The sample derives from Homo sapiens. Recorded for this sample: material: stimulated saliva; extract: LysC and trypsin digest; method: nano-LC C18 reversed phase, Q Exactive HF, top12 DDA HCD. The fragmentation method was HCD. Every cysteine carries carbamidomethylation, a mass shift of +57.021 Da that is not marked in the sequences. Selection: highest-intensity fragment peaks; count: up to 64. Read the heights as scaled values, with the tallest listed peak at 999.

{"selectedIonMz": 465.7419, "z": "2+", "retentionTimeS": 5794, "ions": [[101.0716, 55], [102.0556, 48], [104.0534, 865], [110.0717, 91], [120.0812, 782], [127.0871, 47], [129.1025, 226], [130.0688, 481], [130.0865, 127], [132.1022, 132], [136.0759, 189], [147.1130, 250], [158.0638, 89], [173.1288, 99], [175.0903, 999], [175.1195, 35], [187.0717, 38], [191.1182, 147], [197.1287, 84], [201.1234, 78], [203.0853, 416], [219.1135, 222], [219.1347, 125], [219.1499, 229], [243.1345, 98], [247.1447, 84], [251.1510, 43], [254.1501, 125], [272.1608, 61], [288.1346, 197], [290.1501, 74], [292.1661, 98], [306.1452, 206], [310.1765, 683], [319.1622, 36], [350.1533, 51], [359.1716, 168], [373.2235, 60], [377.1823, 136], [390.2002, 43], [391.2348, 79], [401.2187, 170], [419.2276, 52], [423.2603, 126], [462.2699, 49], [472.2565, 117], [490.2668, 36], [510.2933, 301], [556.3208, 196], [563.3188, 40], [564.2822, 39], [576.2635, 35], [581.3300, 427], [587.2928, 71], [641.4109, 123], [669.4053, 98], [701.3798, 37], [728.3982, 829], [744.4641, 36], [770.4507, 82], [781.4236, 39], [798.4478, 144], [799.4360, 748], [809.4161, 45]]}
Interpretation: MAFASIYK
Reliability: 99%
Modifications: none
Formula: C44H67N9O11S
Theoretical neutral mass: 929.4681 Da
Error: +1.3 ppm
Organism: Homo sapiens
Neutral mass: 929.469 Da
Peak annotations: y1+ = 147.11 | y2+ = 310.18 | y3+ = 423.26 | y4+ = 510.29 | y5+ = 581.33 | y6+ = 728.40 | y7+ = 799.44 | b2+ = 203.09 | b3+ = 350.15 | y1-H2O+ = 129.10 | y1-NH3+ = 130.09 | y2-H2O+ = 292.17 | y5-H2O+ = 563.32 | y7-H2O+ = 781.42 | a2+ = 175.09 | int. SI-CO = 173.13 | int. AF-CO = 191.12 | int. SI = 201.12 | int. AF = 219.11 | int. ASI-H2O = 254.15 | int. ASI = 272.16 | int. FAS-H2O = 288.13 | int. AFA = 290.15 | int. FAS = 306.15 | int. AFAS = 377.18 | int. FASI = 419.23 | imm M = 104.05 | imm F = 120.08 | imm Y = 136.08